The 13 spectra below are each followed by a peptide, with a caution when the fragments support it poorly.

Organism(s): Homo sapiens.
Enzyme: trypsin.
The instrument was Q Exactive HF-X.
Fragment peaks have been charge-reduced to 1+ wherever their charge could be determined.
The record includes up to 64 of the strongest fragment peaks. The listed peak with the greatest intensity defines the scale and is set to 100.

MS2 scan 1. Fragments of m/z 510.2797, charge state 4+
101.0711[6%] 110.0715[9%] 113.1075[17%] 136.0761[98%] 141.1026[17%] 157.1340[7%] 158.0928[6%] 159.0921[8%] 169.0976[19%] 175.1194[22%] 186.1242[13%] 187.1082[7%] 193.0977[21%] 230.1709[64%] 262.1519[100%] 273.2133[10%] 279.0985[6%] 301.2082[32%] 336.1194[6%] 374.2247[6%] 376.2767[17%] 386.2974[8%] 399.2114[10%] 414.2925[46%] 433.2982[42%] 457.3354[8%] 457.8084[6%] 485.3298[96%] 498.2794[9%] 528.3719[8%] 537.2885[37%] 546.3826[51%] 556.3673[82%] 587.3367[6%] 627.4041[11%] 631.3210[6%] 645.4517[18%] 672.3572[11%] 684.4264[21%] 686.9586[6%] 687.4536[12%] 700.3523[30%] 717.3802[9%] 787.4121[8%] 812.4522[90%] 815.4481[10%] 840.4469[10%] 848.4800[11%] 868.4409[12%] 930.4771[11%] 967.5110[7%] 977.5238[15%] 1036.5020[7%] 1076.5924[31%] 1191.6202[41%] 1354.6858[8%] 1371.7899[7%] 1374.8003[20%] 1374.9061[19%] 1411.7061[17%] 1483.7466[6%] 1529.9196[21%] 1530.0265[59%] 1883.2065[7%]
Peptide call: [+229.1629]-ALAAAGYDVEK[+229.1629]NN[+0.9840]SR 90% / [+229.1629]-ALAAAGYDVEK[+229.1629]N[+0.9840]NSR 5%
The site of the modification is ambiguous.
Peak assignments (best match): 262.1519 y2; 136.0761 imm Y; 485.3298 b3; 556.3673 b4; 230.1709 tag ion; 414.2925 b2; 1191.6202 y8; 301.2082 b1; 1076.5924 y7; 175.1194 y1; 684.4264 b6; 1411.7061 y10; 977.5238 y6; 848.4800 y5; 627.4041 b5; 273.2133 a1; 1354.6858 y9; 528.3719 a4; 457.3354 a3; 386.2974 a2; 587.3367 int K[+229.1629]NN[+0.9840]; 336.1194 int GYD; 279.0985 int YD; 158.0928 y1-NH3

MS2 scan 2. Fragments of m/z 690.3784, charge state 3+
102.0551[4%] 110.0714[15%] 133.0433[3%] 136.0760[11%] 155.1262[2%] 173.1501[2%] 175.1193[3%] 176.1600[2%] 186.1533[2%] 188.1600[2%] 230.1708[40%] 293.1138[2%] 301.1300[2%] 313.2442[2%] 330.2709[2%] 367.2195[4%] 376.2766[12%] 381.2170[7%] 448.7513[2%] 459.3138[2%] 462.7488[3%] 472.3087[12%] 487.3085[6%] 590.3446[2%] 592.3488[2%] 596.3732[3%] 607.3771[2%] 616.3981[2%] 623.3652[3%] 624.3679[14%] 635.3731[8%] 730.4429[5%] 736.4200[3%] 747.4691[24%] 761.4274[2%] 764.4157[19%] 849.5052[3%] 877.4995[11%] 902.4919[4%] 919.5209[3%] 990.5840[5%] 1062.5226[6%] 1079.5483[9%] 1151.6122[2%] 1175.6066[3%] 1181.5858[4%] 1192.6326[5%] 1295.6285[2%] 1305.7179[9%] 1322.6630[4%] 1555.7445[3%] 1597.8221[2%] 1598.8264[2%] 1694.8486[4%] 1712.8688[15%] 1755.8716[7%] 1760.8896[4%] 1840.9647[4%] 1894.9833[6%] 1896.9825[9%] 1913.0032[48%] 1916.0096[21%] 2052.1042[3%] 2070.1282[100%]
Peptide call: [+229.1629]-KNYELLC[+57.0215]GDNTRK[+229.1629] 55% / K[+229.1629]NYELLC[+57.0215]GDNTRK[+229.1629] 40%
The site of the modification is ambiguous.
Peak assignments (best match): 230.1708 tag ion; 747.4691 y4; 764.4157 b4; 376.2766 y1; 472.3087 b2; 877.4995 b5; 136.0760 imm Y; 1079.5483 y7; 1305.7179 y9; 635.3731 b3; 1062.5226 y7-NH3; 730.4429 y4-NH3; 1192.6326 y8; 990.5840 b6; 1322.6630 b9; 102.0551 imm E; 1694.8486 y12-NH3; 902.4919 y6-NH3; 736.4200 a4; 919.5209 y6; 133.0433 imm C(cam); 849.5052 a5; 1175.6066 y8-NH3; 1598.8264 y11 13C; 607.3771 a3; 330.2709 a1; 1597.8221 y11; 616.3981 y3-NH3

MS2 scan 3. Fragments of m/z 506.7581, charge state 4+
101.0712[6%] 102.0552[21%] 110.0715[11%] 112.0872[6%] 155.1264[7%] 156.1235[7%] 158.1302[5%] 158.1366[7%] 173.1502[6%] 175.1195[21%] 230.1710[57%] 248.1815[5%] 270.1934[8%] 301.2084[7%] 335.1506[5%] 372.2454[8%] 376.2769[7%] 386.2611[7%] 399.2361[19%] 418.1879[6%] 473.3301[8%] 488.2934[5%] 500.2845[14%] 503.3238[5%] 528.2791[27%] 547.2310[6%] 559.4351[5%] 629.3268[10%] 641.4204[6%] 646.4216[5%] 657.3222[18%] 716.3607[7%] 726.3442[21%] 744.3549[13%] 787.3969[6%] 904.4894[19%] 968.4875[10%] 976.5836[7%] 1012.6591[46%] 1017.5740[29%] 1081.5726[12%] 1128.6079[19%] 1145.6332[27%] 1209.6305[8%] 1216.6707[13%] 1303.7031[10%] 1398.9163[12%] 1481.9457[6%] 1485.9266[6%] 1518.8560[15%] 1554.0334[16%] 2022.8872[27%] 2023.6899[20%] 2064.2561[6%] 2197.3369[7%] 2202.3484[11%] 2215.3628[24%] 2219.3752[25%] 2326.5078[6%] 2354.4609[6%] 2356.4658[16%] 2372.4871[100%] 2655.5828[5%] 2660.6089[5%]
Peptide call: RLEEESAQLK[+229.1629]EM[+15.9949]C[+57.0215]R 99%
Peak assignments: 230.1710 tag ion; 1017.5740 y6-CH4SO; 528.2791 b4; 1145.6332 y7-CH4SO; 102.0552 imm E; 726.3442 b6-H2O; 175.1195 y1; 904.4894 y5-CH4SO; 399.2361 b3; 657.3222 b5; 500.2845 a4; 1216.6707 y8-CH4SO; 744.3549 b6; 1081.5726 y6; 968.4875 y5; 629.3268 a5; 1303.7031 y9-CH4SO; 270.1934 b2; 1209.6305 y7; 716.3607 a6; 547.2310 y4-CH4SO; 418.1879 y3-CH4SO; 112.0872 imm R-NH3; 101.0712 imm Q; 335.1506 y2

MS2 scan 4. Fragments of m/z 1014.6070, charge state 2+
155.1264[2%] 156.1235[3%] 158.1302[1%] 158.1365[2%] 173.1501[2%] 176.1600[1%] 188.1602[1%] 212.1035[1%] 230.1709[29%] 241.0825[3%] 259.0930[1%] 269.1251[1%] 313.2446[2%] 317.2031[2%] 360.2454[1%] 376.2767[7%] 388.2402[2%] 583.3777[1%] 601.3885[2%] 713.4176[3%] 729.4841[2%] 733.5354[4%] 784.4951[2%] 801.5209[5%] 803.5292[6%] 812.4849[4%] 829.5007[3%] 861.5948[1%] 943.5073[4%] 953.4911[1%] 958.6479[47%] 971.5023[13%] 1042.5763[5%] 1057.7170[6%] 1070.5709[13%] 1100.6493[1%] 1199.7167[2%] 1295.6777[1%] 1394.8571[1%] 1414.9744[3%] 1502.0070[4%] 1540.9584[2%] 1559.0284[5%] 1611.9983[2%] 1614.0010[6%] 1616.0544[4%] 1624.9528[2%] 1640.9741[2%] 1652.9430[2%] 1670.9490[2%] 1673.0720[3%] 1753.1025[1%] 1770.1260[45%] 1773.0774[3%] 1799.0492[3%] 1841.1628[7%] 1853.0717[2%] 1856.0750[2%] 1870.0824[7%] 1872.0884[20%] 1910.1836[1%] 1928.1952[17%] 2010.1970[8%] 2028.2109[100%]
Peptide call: [+229.1629]-SAPGGGSK[+100.0160]VPQK[+229.1629]K[+229.1629] 90%
Peak assignments: 2028.2109 precursor; 958.6479 y4; 230.1709 tag ion; 1070.5709 b9; 971.5023 b8; 376.2767 y1; 1057.7170 y5; 1042.5763 a9; 733.5354 y2; 812.4849 y11-NH3++; 943.5073 a8; 1652.9430 b12; 1640.9741 y11; 388.2402 b2; 1624.9528 a12; 317.2031 b1; 1295.6777 b11; 861.5948 y3; 583.3777 int PQK[+229.1629]; 953.4911 b8-H2O; 212.1035 int PGG; 360.2454 a2; 269.1251 int PGGG

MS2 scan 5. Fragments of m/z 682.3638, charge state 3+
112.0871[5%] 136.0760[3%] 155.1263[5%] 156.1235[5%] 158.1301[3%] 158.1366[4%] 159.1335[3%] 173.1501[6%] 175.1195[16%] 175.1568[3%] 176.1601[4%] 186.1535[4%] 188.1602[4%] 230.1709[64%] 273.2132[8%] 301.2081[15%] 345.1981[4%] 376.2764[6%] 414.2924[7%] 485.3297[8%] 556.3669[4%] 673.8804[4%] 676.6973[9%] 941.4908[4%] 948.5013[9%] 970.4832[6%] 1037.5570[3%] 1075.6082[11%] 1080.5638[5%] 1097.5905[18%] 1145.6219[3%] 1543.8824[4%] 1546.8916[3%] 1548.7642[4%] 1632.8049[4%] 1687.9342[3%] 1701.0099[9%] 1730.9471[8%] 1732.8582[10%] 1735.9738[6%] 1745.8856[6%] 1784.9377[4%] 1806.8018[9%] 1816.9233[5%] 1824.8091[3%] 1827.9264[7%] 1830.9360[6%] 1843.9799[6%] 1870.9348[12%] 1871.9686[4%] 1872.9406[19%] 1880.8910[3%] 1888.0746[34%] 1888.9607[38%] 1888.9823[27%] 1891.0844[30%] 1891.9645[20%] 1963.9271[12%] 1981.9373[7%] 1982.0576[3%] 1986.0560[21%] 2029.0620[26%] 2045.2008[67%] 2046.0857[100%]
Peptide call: [+229.1629]-ALAAGGYDVEK[+229.1629]NNSR with a sodium ion in place of a proton (+21.982 Da) (unlocalised) 40%
Peak assignments: 230.1709 tag ion; 175.1195 y1; 301.2081 b1; 1075.6082 y7; 676.6973 precursor-NH3+++; 485.3297 b3; 273.2132 a1; 414.2924 b2; 970.4832 b8; 112.0871 imm R-NH3; 556.3669 b4; 136.0760 imm Y

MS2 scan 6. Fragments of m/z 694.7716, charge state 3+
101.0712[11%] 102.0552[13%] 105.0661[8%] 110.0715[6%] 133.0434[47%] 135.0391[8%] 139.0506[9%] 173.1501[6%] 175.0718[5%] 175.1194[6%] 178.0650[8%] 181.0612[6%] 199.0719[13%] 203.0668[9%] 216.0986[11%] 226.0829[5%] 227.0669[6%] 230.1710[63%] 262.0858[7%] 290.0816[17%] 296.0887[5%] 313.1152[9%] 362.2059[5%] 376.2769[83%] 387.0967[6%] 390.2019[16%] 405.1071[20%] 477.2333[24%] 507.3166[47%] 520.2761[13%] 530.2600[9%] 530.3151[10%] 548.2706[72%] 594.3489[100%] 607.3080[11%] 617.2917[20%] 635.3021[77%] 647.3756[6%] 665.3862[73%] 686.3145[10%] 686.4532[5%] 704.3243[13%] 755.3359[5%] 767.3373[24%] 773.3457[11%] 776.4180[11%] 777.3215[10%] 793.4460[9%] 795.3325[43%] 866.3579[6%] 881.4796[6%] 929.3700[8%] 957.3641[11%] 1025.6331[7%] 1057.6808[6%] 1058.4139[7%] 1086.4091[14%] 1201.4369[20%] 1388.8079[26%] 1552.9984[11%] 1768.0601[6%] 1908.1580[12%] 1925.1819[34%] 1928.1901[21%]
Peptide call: GK[+229.1629]DIGK[+229.1629]PIEK[+229.1629]GPR 45%
Peak assignments: 230.1710 tag ion; 102.0552 imm E; 1552.9984 y10; 530.3151 b3; 1025.6331 y7; 1057.6808 b6; 175.1194 y1; 686.4532 y4

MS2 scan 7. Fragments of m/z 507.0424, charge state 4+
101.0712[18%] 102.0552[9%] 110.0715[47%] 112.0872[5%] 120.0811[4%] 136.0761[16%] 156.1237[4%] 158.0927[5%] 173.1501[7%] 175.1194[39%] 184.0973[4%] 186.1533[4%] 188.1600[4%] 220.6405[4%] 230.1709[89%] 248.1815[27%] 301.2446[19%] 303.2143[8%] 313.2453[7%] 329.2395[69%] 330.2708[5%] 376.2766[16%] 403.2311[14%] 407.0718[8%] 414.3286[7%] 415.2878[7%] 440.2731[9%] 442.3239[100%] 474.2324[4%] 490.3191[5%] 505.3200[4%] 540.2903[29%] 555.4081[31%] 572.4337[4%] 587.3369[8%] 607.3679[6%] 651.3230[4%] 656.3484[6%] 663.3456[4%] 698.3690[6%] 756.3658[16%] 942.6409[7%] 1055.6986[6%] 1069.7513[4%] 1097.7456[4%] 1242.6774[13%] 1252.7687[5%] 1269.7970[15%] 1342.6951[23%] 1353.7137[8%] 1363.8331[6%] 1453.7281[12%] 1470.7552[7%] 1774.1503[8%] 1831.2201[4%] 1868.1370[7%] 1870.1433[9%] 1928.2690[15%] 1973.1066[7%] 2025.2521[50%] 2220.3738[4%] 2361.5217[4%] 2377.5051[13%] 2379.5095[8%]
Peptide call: [+229.1629]-VLLQGK[+229.1629]GDSEHK[+100.0160]R 85%
Peak assignments: 442.3239 b2; 230.1709 tag ion; 329.2395 b1; 110.0715 imm H; 175.1194 y1; 555.4081 b3; 540.2903 y3; 1342.6951 y9; 301.2446 a1; 101.0712 imm Q; 756.3658 y5; 1269.7970 b8; 403.2311 y2; 1453.7281 y10-NH3; 102.0552 imm E; 587.3369 int GK[+229.1629]GD; 415.2878 int GK[+229.1629]; 414.3286 a2; 1470.7552 y10; 158.0927 y1-NH3; 112.0872 imm R-NH3; 1252.7687 b8-NH3; 651.3230 y4-H2O; 1097.7456 b6; 1069.7513 a6

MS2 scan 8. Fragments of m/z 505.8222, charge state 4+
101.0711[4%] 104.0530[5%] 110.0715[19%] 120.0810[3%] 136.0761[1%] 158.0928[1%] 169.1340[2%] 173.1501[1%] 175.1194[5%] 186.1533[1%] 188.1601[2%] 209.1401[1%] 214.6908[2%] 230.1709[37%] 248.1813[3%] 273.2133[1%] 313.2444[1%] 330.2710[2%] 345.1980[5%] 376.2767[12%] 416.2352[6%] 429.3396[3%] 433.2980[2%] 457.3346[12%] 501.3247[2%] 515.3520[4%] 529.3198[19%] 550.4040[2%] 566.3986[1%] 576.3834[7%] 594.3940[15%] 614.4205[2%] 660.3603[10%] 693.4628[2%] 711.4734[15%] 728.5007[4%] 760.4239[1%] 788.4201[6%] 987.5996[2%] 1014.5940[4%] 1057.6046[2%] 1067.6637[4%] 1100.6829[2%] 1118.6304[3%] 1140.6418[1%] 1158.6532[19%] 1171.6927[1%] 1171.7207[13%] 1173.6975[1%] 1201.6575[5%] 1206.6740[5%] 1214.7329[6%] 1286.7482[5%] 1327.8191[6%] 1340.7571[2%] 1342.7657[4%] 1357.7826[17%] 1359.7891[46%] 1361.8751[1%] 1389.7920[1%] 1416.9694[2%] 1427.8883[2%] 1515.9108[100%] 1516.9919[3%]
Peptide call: K[+229.1629]VHVIFNYK[+229.1629]GK[+229.1629] 60% / [+229.1629]-KVHVIFNYK[+229.1629]GK[+229.1629] 35%
The site of the modification is ambiguous.
Peak assignments (best match): 230.1709 tag ion; 110.0715 imm H; 594.3940 b3; 457.3346 b2; 376.2767 y1; 576.3834 b3-H2O; 1214.7329 y6; 1327.8191 y7; 1067.6637 b7; 429.3396 a2; 120.0810 imm F; 330.2710 a1; 433.2980 y2; 501.3247 precursor-H2O++++; 693.4628 b4; 136.0761 imm Y; 566.3986 a3

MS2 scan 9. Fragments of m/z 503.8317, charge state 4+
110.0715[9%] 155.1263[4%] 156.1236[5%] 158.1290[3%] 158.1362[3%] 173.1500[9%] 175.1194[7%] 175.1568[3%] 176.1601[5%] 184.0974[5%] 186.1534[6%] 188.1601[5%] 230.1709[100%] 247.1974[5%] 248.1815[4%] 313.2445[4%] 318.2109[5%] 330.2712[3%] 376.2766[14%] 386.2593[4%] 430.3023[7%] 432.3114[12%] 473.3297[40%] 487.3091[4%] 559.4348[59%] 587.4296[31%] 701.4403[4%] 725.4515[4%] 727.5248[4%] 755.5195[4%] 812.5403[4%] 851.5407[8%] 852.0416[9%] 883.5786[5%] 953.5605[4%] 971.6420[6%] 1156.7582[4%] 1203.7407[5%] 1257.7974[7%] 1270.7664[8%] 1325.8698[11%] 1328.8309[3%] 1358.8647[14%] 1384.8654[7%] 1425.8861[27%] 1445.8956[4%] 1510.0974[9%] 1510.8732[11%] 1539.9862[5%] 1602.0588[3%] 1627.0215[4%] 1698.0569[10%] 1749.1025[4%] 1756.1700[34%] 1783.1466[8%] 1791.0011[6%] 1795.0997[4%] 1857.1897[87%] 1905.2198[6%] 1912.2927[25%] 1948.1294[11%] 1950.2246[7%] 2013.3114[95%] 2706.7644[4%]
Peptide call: [+229.1629]-K[+229.1629]PAGAAK[+229.1629]K[+100.0160]PK[+229.1629] 90%
Peak assignments: 230.1709 tag ion; 559.4348 a1; 473.3297 y2; 587.4296 b1; 1425.8861 y9; 376.2766 y1; 1257.7974 y7; 883.5786 b5; 1539.9862 b8; 812.5403 b4; 727.5248 a3; 755.5195 b3; 725.4515 int PAGAAK[+229.1629]; 701.4403 y3; 1328.8309 y8

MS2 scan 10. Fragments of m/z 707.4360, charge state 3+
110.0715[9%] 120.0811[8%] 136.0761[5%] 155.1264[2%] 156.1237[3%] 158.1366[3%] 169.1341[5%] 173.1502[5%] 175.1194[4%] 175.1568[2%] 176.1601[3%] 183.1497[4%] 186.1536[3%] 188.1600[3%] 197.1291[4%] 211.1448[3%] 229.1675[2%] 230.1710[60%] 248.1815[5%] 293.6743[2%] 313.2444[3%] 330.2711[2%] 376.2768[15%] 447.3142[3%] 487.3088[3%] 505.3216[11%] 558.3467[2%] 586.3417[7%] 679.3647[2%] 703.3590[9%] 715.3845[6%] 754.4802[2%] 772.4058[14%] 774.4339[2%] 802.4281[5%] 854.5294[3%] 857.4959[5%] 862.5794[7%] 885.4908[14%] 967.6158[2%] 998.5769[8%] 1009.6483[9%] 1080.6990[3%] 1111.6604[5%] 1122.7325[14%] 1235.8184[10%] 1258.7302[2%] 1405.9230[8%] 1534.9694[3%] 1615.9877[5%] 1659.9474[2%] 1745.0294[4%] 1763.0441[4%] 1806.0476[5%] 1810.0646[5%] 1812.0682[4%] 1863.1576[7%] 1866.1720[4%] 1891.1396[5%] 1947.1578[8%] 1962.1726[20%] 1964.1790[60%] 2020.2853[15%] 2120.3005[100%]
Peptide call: [+229.1629]-GAK[+100.0160]EGIILFK[+229.1629]EK[+229.1629] 85%
Peak assignments: 2120.3005 precursor; 230.1710 tag ion; 376.2768 y1; 772.4058 b5; 1122.7325 y5; 885.4908 b6; 505.3216 y2; 1235.8184 y6; 1009.6483 y4; 120.0811 imm F; 998.5769 b7; 1405.9230 y8; 862.5794 y3; 586.3417 b3; 715.3845 b4; 857.4959 a6; 1111.6604 b8; 1615.9877 b10; 1745.0294 b11; 487.3088 y2-H2O; 1534.9694 y9; 558.3467 a3; 1258.7302 b9; 293.6743 b3++

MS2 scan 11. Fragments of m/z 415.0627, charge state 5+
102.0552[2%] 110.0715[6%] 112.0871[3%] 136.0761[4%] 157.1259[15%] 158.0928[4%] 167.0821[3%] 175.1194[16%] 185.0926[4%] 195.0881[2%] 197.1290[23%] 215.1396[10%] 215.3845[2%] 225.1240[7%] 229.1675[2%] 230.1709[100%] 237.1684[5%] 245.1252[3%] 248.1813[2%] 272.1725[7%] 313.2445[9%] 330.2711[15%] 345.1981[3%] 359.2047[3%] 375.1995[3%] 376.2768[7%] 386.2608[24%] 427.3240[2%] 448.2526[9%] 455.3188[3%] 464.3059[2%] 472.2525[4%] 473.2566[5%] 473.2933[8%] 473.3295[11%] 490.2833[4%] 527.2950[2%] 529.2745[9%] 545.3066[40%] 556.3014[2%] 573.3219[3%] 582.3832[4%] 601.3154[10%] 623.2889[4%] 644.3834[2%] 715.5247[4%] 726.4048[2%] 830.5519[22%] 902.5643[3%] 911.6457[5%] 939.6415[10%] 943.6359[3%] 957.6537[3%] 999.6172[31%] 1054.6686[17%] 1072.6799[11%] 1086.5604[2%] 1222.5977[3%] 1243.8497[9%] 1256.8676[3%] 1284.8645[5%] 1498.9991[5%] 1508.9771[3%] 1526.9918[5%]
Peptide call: ELK[+229.1629]K[+229.1629]DPK[+229.1629]PSVSR 99%
Peak assignments: 230.1709 tag ion; 545.3066 y5; 999.6172 y7; 830.5519 int K[+229.1629]K[+229.1629]D; 1054.6686 b5-H2O; 175.1194 y1; 1072.6799 b5; 939.6415 b4-H2O; 215.1396 a2; 448.2526 y4; 225.1240 b2-H2O; 1526.9918 b7; 1498.9991 a7; 582.3832 b3-H2O; 158.0928 y1-NH3; 943.6359 int LK[+229.1629]K[+229.1629]D; 902.5643 y6; 957.6537 b4; 245.1252 y2-NH3; 1508.9771 b7-H2O; 112.0871 imm R-NH3; 102.0552 a1; 527.2950 y5-H2O

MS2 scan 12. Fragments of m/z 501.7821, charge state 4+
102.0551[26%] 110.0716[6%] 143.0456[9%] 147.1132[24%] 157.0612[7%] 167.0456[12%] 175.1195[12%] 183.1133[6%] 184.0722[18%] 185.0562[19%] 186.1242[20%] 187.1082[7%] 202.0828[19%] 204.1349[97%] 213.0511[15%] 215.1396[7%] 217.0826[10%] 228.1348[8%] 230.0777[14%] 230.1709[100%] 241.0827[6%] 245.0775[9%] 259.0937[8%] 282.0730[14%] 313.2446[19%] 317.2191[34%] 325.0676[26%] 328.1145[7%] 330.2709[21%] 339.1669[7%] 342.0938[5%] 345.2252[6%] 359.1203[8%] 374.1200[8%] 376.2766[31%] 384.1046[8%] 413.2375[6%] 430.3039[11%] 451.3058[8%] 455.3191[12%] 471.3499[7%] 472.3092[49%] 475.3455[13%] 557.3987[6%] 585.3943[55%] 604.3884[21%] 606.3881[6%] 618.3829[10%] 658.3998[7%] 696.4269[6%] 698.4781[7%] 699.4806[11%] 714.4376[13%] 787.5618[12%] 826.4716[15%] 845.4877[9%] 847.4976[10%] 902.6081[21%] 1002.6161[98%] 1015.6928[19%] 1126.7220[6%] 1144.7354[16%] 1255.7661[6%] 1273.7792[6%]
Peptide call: K[+229.1629]PYPDDENLVEVK[+229.1629] 70%
Peak assignments: 230.1709 tag ion; 376.2766 y1; 102.0551 imm E; 330.2709 a1; 604.3884 y3; 475.3455 y2; 455.3191 b2; 618.3829 b3

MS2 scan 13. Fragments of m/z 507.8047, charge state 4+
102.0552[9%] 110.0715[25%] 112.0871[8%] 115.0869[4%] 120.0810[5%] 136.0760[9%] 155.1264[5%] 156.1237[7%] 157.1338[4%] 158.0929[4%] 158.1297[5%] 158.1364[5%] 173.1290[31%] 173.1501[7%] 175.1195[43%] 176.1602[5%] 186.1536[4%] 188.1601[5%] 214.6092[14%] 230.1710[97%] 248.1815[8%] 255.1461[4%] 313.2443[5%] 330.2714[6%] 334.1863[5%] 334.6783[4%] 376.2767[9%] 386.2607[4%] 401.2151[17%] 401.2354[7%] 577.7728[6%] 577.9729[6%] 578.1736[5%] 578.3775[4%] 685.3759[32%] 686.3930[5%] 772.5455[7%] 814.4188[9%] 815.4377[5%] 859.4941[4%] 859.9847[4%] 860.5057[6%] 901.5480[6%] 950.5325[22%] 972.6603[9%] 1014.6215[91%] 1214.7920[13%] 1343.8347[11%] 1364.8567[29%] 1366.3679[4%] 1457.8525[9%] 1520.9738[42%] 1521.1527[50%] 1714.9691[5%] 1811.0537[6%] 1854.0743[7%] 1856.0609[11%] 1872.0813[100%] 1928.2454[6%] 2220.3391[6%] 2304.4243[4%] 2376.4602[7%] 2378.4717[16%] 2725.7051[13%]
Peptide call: SIK[+229.1629]GK[+229.1629]LEEQRPER 70%
Peak assignments: 230.1710 tag ion; 175.1195 y1; 685.3759 y5; 173.1290 a2; 401.2151 y3; 1214.7920 b7; 1343.8347 b8; 972.6603 b5; 814.4188 y6; 102.0552 imm E; 112.0871 imm R-NH3; 772.5455 int K[+229.1629]GK[+229.1629]; 1854.0743 b12; 1811.0537 y11-NH3; 334.1863 y5-H2O++; 334.6783 y5-NH3++; 158.0929 y1-NH3